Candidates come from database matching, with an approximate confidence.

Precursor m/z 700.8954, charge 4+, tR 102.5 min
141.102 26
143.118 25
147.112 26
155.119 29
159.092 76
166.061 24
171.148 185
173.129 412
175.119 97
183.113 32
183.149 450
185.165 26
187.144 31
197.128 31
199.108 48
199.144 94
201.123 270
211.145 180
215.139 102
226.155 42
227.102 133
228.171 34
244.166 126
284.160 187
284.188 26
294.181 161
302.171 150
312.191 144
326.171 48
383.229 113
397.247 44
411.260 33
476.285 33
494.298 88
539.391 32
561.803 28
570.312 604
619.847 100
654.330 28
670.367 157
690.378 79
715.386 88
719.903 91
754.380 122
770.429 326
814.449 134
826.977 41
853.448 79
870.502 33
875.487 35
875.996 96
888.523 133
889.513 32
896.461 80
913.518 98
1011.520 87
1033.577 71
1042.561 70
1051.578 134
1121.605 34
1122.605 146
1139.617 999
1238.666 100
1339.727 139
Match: VVVKLFDSYPITVTVPEVVSRNNPK
How sure: 99%
Modifications: none; Theoretical neutral mass: 2799.5535 Da; Error: -0.3 ppm; Explained intensity: 85%; Backbone bonds with an ion: 16 of 24; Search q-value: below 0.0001; Source protein: Clusterin (CLU, Q29482); Neutral mass: 2799.552 Da
Annotated peaks:
141.102 26 unknown
143.118 25 unknown
147.112 26 y1+
155.119 29 unknown
159.092 76 unknown
166.061 24 unknown
171.148 185 a2+
173.129 412 internal-TV-CO
175.119 97 unknown
183.113 32 internal-TV-H2O
183.149 450 internal-PI-CO
185.165 26 unknown
187.144 31 internal-IT-CO
197.128 31 internal-VP
199.108 48 internal-PE-CO
199.144 94 b2+
201.123 270 internal-TV
211.145 180 internal-PI
215.139 102 internal-IT
226.155 42 y2-H2O+
227.102 133 internal-PE
228.171 34 internal-VK
244.166 126 y2+
284.160 187 internal-TVT-H2O
284.188 26 unknown
294.181 161 internal-PIT-H2O
302.171 150 internal-TVT
312.191 144 internal-PIT
326.171 48 internal-VPE
383.229 113 unknown
397.247 44 internal-VTVP
411.260 33 internal-PITV
476.285 33 unknown
494.298 88 unknown
539.391 32 b5+
561.803 28 y10-NH3++
570.312 604 y10++
619.847 100 y11++
654.330 28 unknown
670.367 157 y12++
690.378 79 unknown
715.386 88 y6+
719.903 91 y13++
754.380 122 unknown
770.429 326 y14++
814.449 134 y7+
826.977 41 y15++
853.448 79 unknown
870.502 33 b8-H2O+
875.487 35 y16++
875.996 96 unknown
888.523 133 b8+
889.513 32 unknown
896.461 80 unknown
913.518 98 y8+
1011.520 87 unknown
1033.577 71 b9-H2O+
1042.561 70 y9+
1051.578 134 b9+
1121.605 34 y10-H2O+
1122.605 146 y10-NH3+
1139.617 999 y10+
1238.666 100 y11+
1339.727 139 y12+

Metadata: The sample was obtained from Equus caballus. The study examines systemic proteome changes in early equine pregnancy by comparing blood plasma from pregnant and non-pregnant Thoroughbred mares at day 14 after ovulation. Plasma results were aligned with proteomes of uterine fluid (histotroph) and conceptus yolk sac fluid from 14-day pregnant mares. The proteins underwent trypsin digestion. Ions fragmented via HCD.